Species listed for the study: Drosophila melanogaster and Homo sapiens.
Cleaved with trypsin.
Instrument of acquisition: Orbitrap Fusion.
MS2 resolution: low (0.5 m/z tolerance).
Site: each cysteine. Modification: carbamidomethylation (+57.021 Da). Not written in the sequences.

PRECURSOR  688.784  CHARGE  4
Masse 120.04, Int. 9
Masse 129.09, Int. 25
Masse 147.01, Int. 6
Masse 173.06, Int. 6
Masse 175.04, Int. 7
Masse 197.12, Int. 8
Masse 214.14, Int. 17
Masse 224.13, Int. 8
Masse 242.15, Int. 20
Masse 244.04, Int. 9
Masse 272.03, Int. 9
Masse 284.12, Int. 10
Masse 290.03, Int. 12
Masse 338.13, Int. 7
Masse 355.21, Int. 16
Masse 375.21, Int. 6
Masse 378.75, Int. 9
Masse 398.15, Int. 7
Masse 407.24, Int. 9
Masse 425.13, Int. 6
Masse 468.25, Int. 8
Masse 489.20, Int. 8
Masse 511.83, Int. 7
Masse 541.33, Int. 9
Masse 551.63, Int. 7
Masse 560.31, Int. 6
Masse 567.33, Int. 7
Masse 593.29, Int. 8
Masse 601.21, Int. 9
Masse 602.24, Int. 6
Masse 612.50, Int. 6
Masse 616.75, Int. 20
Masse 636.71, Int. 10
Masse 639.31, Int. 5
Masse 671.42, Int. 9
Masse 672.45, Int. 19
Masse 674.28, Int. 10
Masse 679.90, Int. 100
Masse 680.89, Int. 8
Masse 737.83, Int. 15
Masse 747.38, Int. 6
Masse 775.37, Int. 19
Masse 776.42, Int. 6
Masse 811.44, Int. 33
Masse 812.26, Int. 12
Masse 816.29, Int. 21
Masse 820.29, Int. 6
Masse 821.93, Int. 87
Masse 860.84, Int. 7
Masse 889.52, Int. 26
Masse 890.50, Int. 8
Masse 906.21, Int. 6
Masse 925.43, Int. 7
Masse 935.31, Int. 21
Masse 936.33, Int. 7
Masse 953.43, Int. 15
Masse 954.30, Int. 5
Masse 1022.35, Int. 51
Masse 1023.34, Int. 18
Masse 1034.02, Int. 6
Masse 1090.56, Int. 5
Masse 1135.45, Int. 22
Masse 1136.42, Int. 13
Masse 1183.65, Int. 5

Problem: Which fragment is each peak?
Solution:
821.93,y22^3
811.44,y13^2
889.52,y15^2
129.09,y1-18
935.31,y7
672.45,y11^2
953.43,y17^2
737.83,y12^2
290.03,b2
120.04,F immonium
601.21,y9^2
541.33,y13^3
272.03,b2-18
468.25,y7^2
936.33,y7 isotope
860.84,y14^2
147.01,y1
820.29,y6
1090.56,y19^2

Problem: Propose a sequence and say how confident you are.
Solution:
1. ECPGENCGAGVFMAAHEDRHYCGK [very high]

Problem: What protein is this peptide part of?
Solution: Ubiquitin-ribosomal protein eS31 fusion protein (RpS27A, P15357, Drosophila melanogaster), residues 120 to 143.